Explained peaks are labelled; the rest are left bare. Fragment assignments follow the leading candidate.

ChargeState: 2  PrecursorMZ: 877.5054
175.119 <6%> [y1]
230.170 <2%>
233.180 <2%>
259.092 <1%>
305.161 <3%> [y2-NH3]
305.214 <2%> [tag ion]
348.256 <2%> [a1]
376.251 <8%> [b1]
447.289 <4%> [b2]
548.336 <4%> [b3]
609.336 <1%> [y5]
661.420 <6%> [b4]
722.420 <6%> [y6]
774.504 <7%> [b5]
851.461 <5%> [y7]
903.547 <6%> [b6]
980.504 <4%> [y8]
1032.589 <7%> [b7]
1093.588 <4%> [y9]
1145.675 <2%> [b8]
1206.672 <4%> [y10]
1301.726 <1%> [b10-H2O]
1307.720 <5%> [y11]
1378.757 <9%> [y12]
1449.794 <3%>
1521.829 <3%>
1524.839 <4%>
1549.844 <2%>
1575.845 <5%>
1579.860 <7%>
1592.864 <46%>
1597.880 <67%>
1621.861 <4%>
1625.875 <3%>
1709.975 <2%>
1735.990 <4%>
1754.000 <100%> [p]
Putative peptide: [TMTpro]-AATLIEELSSIFR (99%)
Elemental formula: C73[13C]7H133N17[15N]2O24; Explained intensity: 56%; Bond coverage: 9 of 12; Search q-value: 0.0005; Protein's organism: Python bivittatus; Residues whose order the peaks leave open: S9-F12

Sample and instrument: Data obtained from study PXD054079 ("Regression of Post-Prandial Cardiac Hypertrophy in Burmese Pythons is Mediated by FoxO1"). The sample was taken from Python bivittatus. Sample details: material: heart ventricle tissue; mixed: pooled feeding timepoints (TMT multiplex). For digestion, trypsin was used. The mass spectrometer was Q Exactive HF-X. These are deconvoluted peaks, so an ion of higher charge, the precursor included, can appear at its 1+ m/z.